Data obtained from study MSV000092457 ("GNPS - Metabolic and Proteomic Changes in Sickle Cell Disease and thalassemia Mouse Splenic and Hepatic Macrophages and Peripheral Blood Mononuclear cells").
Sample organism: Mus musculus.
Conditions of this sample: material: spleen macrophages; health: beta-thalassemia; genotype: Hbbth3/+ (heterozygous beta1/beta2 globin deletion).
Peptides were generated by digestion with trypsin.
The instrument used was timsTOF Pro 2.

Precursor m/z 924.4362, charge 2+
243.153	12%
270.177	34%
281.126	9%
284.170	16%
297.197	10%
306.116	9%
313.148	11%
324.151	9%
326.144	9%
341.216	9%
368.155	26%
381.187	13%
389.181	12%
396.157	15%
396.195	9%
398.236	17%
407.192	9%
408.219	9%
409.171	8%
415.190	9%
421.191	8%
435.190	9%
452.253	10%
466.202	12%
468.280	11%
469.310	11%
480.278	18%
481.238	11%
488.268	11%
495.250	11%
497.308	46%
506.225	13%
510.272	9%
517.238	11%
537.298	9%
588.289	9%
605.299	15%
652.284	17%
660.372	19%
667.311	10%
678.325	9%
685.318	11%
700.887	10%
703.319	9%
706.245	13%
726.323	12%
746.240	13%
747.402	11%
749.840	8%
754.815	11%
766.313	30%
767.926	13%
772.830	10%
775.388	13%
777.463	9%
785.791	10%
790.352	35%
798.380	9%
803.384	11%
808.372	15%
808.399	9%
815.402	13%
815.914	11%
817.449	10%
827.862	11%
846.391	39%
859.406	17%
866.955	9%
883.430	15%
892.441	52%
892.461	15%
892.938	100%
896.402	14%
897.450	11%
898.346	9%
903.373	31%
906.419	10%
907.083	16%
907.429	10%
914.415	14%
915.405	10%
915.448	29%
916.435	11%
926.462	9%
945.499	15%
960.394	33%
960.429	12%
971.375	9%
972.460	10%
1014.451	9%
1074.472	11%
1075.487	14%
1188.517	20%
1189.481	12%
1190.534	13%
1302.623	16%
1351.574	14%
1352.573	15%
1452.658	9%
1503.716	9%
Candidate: GVIQVYDLGHDGQGM[+15.9949]SR
Conf.: very high
Molecular formula: C77H122N24O27S; Precursor error: -2.9 ppm; Protein's organism: Mus musculus; Order not shown by the fragments: G1-V2, D11-Q13, G14-R17
Ion assignments: 466.202: y4, 766.313: y7, 903.373: y8, 960.394: y9, 1188.517: y11, 1351.574: y12, 846.391: y15(2+), 270.177: b3, 398.236: b4, 497.308: b5, 660.372: b6, 775.388: b7, 945.499: b9, 480.278: b5-17, 469.310: a5, 747.402: a7, 892.441: precursor-64(2+), 915.448: precursor-18(2+), 341.216: internal-VIQ, 506.225: internal-QVYD, 892.938: precursor-64(2+) iso1, 1352.573: y12 iso1